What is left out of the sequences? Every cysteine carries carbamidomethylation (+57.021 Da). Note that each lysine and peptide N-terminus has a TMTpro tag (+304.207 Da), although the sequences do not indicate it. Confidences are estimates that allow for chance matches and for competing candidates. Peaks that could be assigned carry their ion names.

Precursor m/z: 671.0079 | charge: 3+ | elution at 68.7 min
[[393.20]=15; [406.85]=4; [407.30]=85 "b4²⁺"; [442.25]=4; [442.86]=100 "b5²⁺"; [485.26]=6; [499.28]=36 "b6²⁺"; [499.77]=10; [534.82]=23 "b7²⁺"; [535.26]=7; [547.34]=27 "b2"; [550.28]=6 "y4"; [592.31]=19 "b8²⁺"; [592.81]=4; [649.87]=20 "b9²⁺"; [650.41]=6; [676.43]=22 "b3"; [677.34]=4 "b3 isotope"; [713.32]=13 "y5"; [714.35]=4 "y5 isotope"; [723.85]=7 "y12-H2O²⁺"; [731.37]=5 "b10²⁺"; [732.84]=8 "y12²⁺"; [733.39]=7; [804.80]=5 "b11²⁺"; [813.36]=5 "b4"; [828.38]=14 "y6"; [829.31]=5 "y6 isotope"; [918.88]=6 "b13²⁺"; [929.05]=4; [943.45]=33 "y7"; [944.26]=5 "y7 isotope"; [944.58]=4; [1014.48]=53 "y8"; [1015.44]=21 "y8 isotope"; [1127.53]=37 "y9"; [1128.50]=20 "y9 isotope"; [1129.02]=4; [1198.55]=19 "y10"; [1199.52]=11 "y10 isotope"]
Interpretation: LEEHALADDYFVER
Conf.: high
Also possible: none in contention
Formula: C84[13C]7H136N20[15N]2O29 | Calculated mass: 2010.0019 Da | Share of listed intensity explained: 89% | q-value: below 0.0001 | Protein: Citrate synthase (KY5_2891c, A0A291Q874) | Position in protein: 347-360 | Taxon: Streptomyces formicae | Precursor neutral mass: 2010.002 Da

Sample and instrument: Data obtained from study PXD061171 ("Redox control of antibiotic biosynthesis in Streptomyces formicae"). The analysed material came from Streptomyces formicae. Recorded for this sample: material: whole-cell biomass; medium: SFM agar; time: 5 days growth. Digested with trypsin. Instrument used: Orbitrap Eclipse. Fragmentation used: CID. Fragment masses are of low resolution, good to about 0.5 m/z.